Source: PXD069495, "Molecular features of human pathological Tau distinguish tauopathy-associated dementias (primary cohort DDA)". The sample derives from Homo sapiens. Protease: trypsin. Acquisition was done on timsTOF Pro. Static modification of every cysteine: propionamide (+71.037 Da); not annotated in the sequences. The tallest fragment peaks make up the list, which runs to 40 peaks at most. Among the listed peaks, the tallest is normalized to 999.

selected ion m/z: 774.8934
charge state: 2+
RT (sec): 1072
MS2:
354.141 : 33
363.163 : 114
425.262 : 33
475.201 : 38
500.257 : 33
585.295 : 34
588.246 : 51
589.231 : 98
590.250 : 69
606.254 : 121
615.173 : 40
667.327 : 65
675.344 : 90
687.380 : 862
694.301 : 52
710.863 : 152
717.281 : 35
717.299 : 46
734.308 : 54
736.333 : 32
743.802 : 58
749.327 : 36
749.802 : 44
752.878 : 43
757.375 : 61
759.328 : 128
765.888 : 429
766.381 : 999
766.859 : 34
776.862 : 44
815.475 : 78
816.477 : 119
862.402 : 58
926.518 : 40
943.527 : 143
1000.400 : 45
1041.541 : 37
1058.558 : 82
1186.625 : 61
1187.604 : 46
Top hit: QAYQDQKPGTSGLR
Match probability: 0.99
PTMs: none
Molecular formula: C65H105N21O23
Error: +2.0 ppm
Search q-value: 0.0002
Protein: Phosphoglucomutase-1 (PGM1, P36871)
Species: Homo sapiens
Observed mass: 1547.772 Da
Cleavage: one end was not made by the enzyme
Marked peaks: b3 (363.163), y11-NH3^2 (585.295), b5-H2O (588.246), b5-NH3 (589.231), b5 (606.254), y12^2 (675.344), y7 (687.380), y13^2 (710.863), b6-NH3 (717.281), b6 (734.308), p-H2O^2 (765.888), p-NH3^2 (766.381), y8 (815.475), b7 (862.402), y9-NH3 (926.518), y9 (943.527), y10-NH3 (1041.541), y10 (1058.558), y11 (1186.625)